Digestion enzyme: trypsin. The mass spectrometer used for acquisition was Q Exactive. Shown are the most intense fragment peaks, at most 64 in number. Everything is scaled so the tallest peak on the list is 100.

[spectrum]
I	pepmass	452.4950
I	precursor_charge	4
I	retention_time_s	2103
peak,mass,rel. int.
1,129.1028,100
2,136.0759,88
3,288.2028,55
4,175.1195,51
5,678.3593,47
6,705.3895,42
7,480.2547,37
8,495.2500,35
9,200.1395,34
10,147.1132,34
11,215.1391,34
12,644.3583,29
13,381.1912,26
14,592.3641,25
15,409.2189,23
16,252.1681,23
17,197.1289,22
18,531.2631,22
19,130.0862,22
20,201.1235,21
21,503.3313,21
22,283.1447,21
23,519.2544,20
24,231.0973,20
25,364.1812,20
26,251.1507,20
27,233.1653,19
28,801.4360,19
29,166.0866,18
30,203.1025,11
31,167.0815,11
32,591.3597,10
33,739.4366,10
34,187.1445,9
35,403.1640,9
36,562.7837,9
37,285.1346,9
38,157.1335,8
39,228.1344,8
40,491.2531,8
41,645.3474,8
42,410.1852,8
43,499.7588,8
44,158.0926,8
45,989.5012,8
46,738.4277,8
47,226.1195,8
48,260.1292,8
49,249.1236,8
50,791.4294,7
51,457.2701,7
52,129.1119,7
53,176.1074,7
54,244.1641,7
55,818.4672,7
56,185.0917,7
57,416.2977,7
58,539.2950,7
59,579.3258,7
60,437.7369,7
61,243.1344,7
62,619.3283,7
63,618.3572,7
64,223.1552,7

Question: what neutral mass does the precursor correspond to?
1805.951 Da, where the mass equals 4 times (m/z − 1.00728).

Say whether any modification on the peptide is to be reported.
None.

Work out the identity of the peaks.
175.1195: y1
288.2028: y2
416.2977: y3
503.3313: y4
252.1681: y4^2
618.3572: y5
705.3895: y6
818.4672: y7
251.1507: b2
519.2544: b4
260.1292: b4^2
381.1912: b6^2
437.7369: b7^2
989.5012: b8
495.2500: b8^2
158.0926: y1-17
200.1395: y3-17^2
801.4360: y7-17
364.1812: b3-18
223.1552: a2
491.2531: a4

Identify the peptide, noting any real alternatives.
HLMHLELDISDSKIR (firm, 99%)